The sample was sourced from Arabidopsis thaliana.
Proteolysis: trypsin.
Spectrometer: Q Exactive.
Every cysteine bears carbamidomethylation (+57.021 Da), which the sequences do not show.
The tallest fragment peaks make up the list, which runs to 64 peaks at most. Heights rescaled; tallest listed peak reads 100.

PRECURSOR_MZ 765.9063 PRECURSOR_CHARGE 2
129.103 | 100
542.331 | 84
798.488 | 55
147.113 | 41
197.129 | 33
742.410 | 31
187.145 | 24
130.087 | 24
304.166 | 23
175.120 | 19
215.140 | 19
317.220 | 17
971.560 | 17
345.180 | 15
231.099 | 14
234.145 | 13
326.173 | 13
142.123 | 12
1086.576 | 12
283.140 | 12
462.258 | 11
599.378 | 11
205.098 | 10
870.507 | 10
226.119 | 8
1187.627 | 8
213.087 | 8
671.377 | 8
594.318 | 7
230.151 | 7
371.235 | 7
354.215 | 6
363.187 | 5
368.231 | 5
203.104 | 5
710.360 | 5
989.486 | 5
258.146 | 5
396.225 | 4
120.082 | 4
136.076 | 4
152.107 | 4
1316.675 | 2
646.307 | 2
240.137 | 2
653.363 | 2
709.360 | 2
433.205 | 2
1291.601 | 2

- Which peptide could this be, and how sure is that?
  {"LTETDTKAEPQGIK": 0.99}

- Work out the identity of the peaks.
  129.103 [y(1)-H2O] | 130.087 [y(1)-NH3] | 147.113 [y(1)] | 187.145 [a(2)] | 197.129 [b(2)-H2O] | 203.104 [internal-TE-CO] | 213.087 [internal-TE-H2O] | 215.140 [b(2)] | 226.119 [internal-PQ] | 230.151 [internal-TK] | 231.099 [internal-TE] | 283.140 [internal-PQG] | 317.220 [y(3)] | 326.173 [b(3)-H2O] | 345.180 [internal-DTK] | 396.225 [internal-PQGI] | 542.331 [y(5)] | 594.318 [y(11)(2+)] | 653.363 [y(6)-H2O] | 671.377 [y(6)] | 709.360 [y(13)(2+)] | 742.410 [y(7)] | 870.507 [y(8)] | 971.560 [y(9)] | 989.486 [b(9)] | 1086.576 [y(10)] | 1187.627 [y(11)] | 1316.675 [y(12)]

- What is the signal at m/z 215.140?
  m/z 215.140, ion b(2), the first 2 residues (LT), charge 1+.

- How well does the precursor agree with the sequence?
  The calculated value is m/z 765.9041, and the resulting error is +2.8 ppm.

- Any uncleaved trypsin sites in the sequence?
  1, on the C-terminal side of K7.

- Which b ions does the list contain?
  b2 and b9.